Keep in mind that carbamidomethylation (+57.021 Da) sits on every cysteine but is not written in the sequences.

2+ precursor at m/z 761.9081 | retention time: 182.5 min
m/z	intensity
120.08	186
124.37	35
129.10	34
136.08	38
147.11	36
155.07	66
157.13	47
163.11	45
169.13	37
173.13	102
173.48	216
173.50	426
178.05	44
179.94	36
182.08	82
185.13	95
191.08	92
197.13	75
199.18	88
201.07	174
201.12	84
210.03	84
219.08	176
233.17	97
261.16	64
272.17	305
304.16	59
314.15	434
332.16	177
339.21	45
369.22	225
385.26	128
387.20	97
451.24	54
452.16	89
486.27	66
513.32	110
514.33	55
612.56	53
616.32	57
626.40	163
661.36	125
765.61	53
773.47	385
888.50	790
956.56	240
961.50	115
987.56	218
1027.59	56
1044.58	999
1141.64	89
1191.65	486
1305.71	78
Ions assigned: 272.17 (y(2) +PR) | 385.26 (y(3) +L) | 513.32 (y(4) +Q) | 626.40 (y(5) +L) | 773.47 (y(6) +F) | 888.50 (y(7) +D) | 987.56 (y(8) +V) | 1044.58 (y(9) +G) | 1191.65 (y(10) +F) | 219.08 (b(2) +MS) | 332.16 (b(3) +L) | 201.07 (b(2)-H2O) | 314.15 (b(3)-H2O) | 191.08 (a(2)) | 304.16 (a(3)) | 173.13 (int SL-CO) | 201.12 (int SL) | 233.17 (int LF-CO) | 261.16 (int LF) | 120.08 (immonium F)
Ranked matches:
* MSLFGVDFLQLPR, probability 0.99
PTMs: none; Chemical formula: C71H111N17O18S; Monoisotopic mass: 1521.8014 Da; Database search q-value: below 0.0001; Protein: GEM-interacting protein (Gmip, Q6PGG2); Species: Mus musculus; Precursor neutral mass: 1521.802 Da; Residues the ladder does not order: M1-S2, P12-R13

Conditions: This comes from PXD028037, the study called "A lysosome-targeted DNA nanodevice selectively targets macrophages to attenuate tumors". Sample: Mus musculus. The digesting enzyme was trypsin. Setup: Orbitrap Fusion Lumos, HCD.